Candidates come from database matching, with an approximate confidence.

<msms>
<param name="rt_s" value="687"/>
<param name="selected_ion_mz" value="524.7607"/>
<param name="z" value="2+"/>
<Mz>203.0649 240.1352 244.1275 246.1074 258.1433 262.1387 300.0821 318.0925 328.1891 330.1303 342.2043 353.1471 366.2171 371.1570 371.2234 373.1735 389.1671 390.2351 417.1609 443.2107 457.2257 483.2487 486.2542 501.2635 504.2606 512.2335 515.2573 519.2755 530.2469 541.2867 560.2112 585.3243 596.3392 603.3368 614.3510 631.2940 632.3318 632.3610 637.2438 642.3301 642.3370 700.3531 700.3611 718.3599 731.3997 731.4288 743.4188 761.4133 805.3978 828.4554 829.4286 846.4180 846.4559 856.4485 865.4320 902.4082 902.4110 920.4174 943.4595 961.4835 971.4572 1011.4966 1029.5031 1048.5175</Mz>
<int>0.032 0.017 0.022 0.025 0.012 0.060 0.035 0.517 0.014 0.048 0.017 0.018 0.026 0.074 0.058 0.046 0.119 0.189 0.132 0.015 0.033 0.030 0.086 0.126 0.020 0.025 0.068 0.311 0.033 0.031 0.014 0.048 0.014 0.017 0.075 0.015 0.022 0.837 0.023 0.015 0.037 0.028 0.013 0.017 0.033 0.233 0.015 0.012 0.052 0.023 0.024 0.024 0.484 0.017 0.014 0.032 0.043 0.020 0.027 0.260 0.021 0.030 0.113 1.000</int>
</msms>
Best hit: SDDVLEKDK
Confidence: 99%
Modifications: none
Theoretical neutral mass: 1047.5084 Da
Error: -1.5 ppm
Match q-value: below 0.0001
Source protein: Integral membrane protein (CCNA_00352, A0A0H3C4C4)
Taxon: Caulobacter vibrioides
Neutral mass: 1047.507 Da
Ion assignments:
203.0649,b2
240.1352,internal EK-H2O
244.1275,y2-H2O
258.1433,internal EK
262.1387,y2
300.0821,b3-H2O
318.0925,b3
328.1891,internal DVL
330.1303,internal DDV
342.2043,internal VLE
366.2171,y6++
373.1735,internal EKD
389.1671,a4
390.2351,y3
417.1609,b4
443.2107,internal DDVL
457.2257,internal DVLE
486.2542,internal LEKD
501.2635,y4-H2O
512.2335,b5-H2O
519.2755,y4
530.2469,b5
614.3510,y5-H2O
632.3610,y5
731.4288,y6
828.4554,y7-H2O
829.4286,y7-NH3
846.4559,y7
902.4110,b8
943.4595,y8-H2O
961.4835,y8
1048.5175,prec

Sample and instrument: Derived from Caulobacter vibrioides NA1000. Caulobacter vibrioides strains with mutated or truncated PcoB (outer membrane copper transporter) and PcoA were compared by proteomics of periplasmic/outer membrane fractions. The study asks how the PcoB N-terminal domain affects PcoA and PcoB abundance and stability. Sample conditions: strain: NA1000; medium: PYE. Proteins were proteolysed with trypsin. The mass spectrometer used for acquisition was timsTOF Pro.